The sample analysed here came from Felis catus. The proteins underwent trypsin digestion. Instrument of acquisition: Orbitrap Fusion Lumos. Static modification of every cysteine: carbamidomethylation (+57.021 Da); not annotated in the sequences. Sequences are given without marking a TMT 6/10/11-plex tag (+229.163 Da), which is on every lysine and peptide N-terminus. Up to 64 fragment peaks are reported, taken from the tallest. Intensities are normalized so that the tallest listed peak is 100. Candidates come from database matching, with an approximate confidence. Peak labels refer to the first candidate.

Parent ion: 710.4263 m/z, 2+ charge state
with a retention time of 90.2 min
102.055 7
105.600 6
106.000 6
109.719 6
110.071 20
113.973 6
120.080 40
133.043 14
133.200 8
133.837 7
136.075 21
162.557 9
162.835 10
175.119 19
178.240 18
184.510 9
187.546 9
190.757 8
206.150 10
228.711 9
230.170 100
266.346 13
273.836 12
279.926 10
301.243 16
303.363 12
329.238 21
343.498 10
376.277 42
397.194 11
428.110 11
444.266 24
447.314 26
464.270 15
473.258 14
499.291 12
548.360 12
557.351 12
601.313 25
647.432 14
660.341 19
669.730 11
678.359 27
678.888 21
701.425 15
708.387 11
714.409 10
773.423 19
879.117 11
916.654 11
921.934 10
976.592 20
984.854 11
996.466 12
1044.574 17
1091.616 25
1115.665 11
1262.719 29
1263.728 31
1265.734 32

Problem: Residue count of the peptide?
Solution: Number of residues: 9.

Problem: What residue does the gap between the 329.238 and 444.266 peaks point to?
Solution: With a residue mass of 115.027, aspartate (D) matches the gap of 115.028.

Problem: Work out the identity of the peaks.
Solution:
102.055: immonium E
230.170: cleaved tag
301.243: a1
329.238: b1
376.277: y1
444.266: b2
447.314: y2
647.432: y4
660.341: b4
701.425: precursor-H2O 2+
773.423: b5
976.592: y7
1044.574: b8
1091.616: y8

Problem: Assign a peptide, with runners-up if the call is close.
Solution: VDSEILSAK [0.99]

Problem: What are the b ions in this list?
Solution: b1, b2, b4, b5 and b8.